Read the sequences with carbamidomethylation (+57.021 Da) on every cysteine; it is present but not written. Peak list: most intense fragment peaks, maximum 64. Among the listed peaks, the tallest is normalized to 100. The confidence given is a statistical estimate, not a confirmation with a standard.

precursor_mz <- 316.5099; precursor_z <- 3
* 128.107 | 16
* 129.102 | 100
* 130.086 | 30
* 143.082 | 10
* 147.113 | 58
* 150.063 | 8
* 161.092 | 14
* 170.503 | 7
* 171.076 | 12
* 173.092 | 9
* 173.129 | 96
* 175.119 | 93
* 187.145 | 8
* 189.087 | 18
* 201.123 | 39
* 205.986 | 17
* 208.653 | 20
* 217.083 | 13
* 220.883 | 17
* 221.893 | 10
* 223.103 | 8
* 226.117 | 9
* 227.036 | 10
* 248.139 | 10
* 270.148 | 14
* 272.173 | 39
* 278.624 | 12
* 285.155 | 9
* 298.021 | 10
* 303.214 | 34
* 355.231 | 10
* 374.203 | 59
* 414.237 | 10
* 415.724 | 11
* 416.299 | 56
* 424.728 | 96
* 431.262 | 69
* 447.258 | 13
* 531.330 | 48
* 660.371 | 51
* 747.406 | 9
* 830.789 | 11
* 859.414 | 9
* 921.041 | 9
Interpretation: VTSEDIKR
Confidence in the match: high, 99%
Mods: none
Theoretical neutral mass: 946.5084 Da
Error: -0.5 ppm
Backbone bonds with an ion: 7 of 7
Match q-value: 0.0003
From protein: Mitochondrial-processing peptidase subunit alpha-2 (mppA2, Q54F93)
Location: 405-412
Annotated peaks:
175.119,y1
303.214,y2
416.299,y3
208.653,y3++
531.330,y4
660.371,y5
747.406,y6
374.203,y6++
424.728,y7++
201.123,b2
415.724,y7-H2O++
270.148,b3-H2O
173.129,a2
161.092,int(TS-CO)
171.076,int(TS-H2O)
189.087,int(TS)
217.083,int(SE)

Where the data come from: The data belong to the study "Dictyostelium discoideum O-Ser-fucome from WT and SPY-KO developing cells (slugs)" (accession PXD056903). Taxon: Dictyostelium discoideum. Sample details: strain: AX3; genotype: wild type; treatment: immunoprecipitation with anti-O-Ser-fucose antibody; extract: anti-FOS immunoprecipitate. The proteins had been digested by trypsin. Measured on Q Exactive Plus (HCD).